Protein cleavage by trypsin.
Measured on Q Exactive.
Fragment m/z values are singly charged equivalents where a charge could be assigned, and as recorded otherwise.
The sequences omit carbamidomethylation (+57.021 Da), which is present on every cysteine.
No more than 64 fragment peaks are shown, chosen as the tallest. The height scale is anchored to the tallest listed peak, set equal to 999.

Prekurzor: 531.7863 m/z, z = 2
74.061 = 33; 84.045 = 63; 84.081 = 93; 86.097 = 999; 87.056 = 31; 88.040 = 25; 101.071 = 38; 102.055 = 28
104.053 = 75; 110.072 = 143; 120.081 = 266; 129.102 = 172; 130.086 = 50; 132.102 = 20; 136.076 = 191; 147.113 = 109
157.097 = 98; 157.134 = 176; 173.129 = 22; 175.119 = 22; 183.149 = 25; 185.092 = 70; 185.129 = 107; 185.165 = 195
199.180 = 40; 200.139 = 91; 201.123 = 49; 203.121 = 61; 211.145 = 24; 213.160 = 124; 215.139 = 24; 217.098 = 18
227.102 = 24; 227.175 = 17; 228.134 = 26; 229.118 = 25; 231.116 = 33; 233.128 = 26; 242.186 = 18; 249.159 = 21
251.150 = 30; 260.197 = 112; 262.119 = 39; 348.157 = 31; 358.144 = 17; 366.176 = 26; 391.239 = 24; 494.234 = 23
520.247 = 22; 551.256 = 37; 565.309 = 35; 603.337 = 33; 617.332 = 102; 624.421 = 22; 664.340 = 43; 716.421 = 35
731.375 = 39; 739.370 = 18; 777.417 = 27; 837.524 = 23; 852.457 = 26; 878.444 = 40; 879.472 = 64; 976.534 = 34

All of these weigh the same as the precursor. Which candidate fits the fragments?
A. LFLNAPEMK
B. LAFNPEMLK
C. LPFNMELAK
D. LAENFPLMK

B
Series b and y, matched ions: 1 for A, 7 for B, 2 for C and 4 for D.

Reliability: 99%
Fragment ions: 147.113 y1 +K | 260.197 y2 +L | 391.239 y3 +M | 617.332 y5 +PE | 731.375 y6 +N | 878.444 y7 +F | 185.129 b2 +LA | 129.102 y1-H2O | 130.086 y1-NH3 | 242.186 y2-H2O | 157.134 a2 | 227.102 int. PE | 262.119 int. FN | 358.144 int. PEM | 84.045 imm. E-H2O | 84.081 imm. K-NH3 | 86.097 imm. L/I | 87.056 imm. N | 102.055 imm. E | 104.053 imm. M | 120.081 imm. F